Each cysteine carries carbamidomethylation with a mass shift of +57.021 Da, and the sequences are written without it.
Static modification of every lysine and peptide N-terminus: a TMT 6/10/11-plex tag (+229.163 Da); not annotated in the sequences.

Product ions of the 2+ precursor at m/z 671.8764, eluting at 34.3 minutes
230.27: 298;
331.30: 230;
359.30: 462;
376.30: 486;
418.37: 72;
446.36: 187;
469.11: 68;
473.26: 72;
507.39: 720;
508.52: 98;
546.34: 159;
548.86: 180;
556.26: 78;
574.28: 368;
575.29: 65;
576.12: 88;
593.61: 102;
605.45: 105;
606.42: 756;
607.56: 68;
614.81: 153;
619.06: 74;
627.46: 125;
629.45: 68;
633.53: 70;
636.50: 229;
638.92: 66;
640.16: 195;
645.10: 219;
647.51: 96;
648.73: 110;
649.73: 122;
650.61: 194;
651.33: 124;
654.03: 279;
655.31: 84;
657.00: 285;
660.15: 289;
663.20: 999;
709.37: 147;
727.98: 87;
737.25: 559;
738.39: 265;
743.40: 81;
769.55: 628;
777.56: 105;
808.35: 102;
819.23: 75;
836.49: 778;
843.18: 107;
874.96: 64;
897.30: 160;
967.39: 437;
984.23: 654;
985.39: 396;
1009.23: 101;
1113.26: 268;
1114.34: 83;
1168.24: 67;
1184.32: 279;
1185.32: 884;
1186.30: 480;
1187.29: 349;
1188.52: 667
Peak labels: 376.30 (y1 +K); 507.39 (y2 +M); 606.42 (y3 +V); 769.55 (y4 +Y); 897.30 (y5 +Q); 984.23 (y6 +S); 359.30 (b1 +E); 446.36 (b2 +S); 574.28 (b3 +Q); 737.25 (b4 +Y); 836.49 (b5 +V); 967.39 (b6 +M); 556.26 (b3-H2O); 331.30 (a1); 418.37 (a2); 546.34 (a3); 663.20 (precursor-H2O²⁺); 508.52 (y2+i); 575.29 (b3+i); 607.56 (y3+i); 738.39 (b4+i); 985.39 (y6+i)
Best hit: ESQYVMK
How sure: confident
Next best: none in contention
Mods: only the fixed ones
Formula: C54[13C]8H101N11[15N]2O17S
Calculated mass: 1341.7368 Da
Precursor mass error: +1.1 ppm
Share of listed intensity explained: 53%
Bond coverage: 6 of 6
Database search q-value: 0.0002
Protein: Neuroserpin (SERPINI1, Q99574)
Residues: 101-107
Organism: Homo sapiens
Neutral mass: 1341.738 Da
Order not shown by the fragments: none

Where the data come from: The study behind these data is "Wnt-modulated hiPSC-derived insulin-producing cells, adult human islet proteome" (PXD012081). Biological source: Homo sapiens. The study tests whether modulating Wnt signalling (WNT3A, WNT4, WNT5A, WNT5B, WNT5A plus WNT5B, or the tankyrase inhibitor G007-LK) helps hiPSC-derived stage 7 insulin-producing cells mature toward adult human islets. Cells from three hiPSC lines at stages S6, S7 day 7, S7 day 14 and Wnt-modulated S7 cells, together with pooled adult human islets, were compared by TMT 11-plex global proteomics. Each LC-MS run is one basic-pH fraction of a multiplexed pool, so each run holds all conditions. The sample: run type: fraction series; material: hiPSC-derived pancreatic endocrine cells and adult pancreatic islets (mixed in TMT pool); extract: basic pH reversed-phase peptide fraction. Digestion enzyme: trypsin. Instrument used: Orbitrap Fusion. Fragmentation used: CID. Expect fragment mass errors of up to 0.5 m/z.